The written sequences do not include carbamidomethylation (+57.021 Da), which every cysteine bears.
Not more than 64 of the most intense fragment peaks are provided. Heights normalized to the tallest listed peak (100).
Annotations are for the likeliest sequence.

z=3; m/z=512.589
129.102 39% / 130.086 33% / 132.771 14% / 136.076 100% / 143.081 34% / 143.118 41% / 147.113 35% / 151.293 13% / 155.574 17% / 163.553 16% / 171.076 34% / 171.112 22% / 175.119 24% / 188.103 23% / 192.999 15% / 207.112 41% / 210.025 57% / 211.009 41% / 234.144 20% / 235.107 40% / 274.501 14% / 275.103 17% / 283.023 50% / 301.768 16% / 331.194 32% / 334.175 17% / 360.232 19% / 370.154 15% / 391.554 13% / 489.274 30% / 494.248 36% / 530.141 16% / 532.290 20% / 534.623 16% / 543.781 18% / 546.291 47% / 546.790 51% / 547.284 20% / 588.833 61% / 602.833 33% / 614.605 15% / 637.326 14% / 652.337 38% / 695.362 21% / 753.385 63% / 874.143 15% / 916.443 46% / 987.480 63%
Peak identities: 136.076 (imm. Y); 175.119 (y1); 188.103 (a2); 334.175 (int. YAV); 360.232 (y3); 489.274 (y4); 494.248 (y8^2); 543.781 (y9^2); 652.337 (y5); 753.385 (y6); 916.443 (y7); 987.480 (y8)
Peptide call: NTYAVAYTYEGKR
Reliability: near certain, 99%
Other contenders: nothing close
PTMs: none
Chemical formula: C69H102N18O22
Theoretical neutral mass: 1534.7416 Da
Bonds covered: 8 of 12
Order not shown by the fragments: N1-A4, G11-K12

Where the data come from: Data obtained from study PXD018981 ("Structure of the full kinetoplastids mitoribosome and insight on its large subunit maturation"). Species in the dataset: Leishmania tarentolae and Trypanosoma cruzi cruzi. The peptides result from digestion with trypsin. MS instrument: Q Exactive.